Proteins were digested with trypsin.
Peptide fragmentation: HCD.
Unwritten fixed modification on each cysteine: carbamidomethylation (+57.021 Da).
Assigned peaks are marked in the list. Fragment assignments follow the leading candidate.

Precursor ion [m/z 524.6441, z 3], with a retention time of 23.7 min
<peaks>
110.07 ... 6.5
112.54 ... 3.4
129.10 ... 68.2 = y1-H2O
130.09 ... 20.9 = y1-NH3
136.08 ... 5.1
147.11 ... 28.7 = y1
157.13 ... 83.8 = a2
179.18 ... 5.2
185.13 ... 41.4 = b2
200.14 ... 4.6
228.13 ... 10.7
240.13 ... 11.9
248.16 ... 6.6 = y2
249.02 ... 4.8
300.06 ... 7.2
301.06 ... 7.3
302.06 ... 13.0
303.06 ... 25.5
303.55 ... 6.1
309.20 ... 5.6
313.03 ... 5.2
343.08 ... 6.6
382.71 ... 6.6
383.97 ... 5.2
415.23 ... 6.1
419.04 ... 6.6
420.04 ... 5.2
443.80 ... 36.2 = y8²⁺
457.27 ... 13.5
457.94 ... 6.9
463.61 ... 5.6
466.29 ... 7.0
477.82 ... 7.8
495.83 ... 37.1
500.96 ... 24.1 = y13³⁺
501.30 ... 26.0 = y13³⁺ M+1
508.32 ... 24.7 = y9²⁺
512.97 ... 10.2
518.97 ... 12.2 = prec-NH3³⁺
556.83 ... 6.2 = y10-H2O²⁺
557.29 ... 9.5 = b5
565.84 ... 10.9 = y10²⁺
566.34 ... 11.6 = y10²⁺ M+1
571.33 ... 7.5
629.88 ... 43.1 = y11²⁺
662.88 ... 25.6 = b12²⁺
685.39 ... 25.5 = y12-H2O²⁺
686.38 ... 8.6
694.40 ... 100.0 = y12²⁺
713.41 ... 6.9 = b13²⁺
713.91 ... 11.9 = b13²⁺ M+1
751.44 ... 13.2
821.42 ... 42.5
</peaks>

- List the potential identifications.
  ALEKDEKRAVLATK
Confidence in the match: high, 99%